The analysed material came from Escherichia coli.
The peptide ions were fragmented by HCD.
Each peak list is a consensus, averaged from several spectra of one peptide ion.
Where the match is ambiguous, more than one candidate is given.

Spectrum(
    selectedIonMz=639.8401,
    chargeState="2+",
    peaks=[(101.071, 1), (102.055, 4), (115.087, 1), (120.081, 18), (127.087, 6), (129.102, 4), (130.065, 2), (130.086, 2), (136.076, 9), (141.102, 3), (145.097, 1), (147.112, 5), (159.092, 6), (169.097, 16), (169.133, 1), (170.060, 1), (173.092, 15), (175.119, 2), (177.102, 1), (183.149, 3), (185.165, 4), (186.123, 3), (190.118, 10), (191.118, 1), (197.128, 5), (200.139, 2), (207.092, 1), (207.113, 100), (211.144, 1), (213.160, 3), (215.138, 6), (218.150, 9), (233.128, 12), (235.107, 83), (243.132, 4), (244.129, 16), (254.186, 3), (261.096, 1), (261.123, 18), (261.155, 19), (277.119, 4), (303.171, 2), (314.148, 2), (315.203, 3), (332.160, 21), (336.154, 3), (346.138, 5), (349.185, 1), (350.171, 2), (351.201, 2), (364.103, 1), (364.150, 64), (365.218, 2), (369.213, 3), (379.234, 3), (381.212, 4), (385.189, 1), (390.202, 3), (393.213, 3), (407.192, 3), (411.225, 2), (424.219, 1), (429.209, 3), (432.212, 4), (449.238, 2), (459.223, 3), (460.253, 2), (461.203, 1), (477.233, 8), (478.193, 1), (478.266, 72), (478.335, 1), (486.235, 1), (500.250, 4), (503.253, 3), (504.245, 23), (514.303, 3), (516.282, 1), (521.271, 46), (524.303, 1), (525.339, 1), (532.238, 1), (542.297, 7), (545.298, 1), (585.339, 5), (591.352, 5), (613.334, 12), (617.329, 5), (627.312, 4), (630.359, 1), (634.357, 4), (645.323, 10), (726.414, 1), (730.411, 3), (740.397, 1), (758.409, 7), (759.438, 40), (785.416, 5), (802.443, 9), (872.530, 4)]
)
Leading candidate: SFELPALPYAK[Carbamyl]
Certainty: 99%
Organism: Escherichia coli
Order not shown by the fragments: S1-F2, P5-A6
Ion assignments: 102.055 Imm-E | 120.081 Imm-F | 136.076 Imm-Y | 141.102 int. PA-CO | 169.097 int. PA | 173.092 y1-NH3 | 183.149 int. LP-CO | 190.118 y1 | 191.118 y1 13C | 207.113 a2 | 211.144 int. LP | 215.138 int. EL-CO | 233.128 int. PY-CO | 235.107 b2 | 243.132 int. EL | 244.129 y2-NH3 | 261.123 int. PY | 261.155 y2 | 277.119 int. FE | 332.160 int. PYA | 336.154 a3 | 346.138 b3-H2O | 364.150 b3 | 379.234 int. PALP | 390.202 int. FEL | 393.213 y7-NH3(2+) | 407.192 y3-NH3 | 411.225 int. ELPA | 424.219 y3 | 449.238 a4 | 459.223 b4-H2O | 477.233 b4 | 503.253 y4-H2O | 504.245 y4-NH3 | 521.271 y4 | 542.297 int. PALPY | 613.334 int. PALPYA | 617.329 y5-NH3 | 627.312 b6-H2O | 634.357 y5 | 645.323 b6 | 730.411 a7 | 740.397 b7-H2O | 758.409 b7 | 785.416 y7-NH3 | 802.443 y7